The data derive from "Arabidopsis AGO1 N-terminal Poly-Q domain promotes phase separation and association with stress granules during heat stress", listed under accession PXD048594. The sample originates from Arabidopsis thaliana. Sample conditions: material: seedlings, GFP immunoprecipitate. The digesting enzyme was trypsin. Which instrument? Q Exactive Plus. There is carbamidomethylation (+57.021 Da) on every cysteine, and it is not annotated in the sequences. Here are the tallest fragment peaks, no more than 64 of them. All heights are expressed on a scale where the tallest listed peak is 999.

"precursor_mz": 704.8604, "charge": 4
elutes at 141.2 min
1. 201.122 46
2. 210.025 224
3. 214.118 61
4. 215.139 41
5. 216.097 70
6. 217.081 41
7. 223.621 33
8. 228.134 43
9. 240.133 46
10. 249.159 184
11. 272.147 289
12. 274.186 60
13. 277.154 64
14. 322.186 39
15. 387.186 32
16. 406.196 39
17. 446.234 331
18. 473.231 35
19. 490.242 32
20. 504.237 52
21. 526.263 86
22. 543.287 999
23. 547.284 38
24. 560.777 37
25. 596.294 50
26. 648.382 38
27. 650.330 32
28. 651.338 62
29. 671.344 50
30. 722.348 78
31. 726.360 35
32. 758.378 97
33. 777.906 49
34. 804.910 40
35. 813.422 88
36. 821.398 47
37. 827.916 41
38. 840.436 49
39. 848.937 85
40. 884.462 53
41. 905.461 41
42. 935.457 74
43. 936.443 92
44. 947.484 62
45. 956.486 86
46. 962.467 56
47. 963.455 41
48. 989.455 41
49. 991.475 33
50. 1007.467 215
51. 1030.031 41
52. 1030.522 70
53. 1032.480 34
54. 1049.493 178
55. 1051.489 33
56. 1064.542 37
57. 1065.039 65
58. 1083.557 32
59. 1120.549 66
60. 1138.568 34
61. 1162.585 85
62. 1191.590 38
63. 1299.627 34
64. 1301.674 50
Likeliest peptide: LYEEKGTDALAAALAHLSGFSQPPSSR (confidence 99%)
Elemental formula: C124H194N34O41 | Calculated mass: 2815.4141 Da | Error: -0.6 ppm | Share of listed intensity explained: 79% | Backbone bonds with an ion: 17 of 26 | Observed mass: 2815.412 Da | Order not shown by the fragments: L1-Y2, E4-T7, A13-A15, P24-R27
Peak assignments: internal-LS 201.122; internal-AAA 214.118; internal-SQ 216.097; internal-TD 217.081; y4^2+ 223.621; a2 249.159; y5^2+ 272.147; b2 277.154; internal-LAH 322.186; internal-EEK 387.186; b3 406.196; y4 446.234; y9-NH3^2+ 473.231; b9^2+ 504.237; y5-NH3 526.263; y5 543.287; b10^2+ 560.777; b11^2+ 596.294; y12^2+ 650.330; y6 671.344; y7 758.378; y15^2+ 777.906; y16-NH3^2+ 804.910; y16^2+ 813.422; b7 821.398; b16^2+ 827.916; y17-NH3^2+ 840.436; y17^2+ 848.937; b17^2+ 884.462; b8 936.443; b19-H2O^2+ 947.484; b19^2+ 956.486; y9 962.467; b9-H2O 989.455; b9 1007.467; b20^2+ 1030.031; y10-NH3 1032.480; y10 1049.493; b21-H2O^2+ 1064.542; b21-NH3^2+ 1065.039; b10 1120.549; y11 1162.585; b11 1191.590; y12 1299.627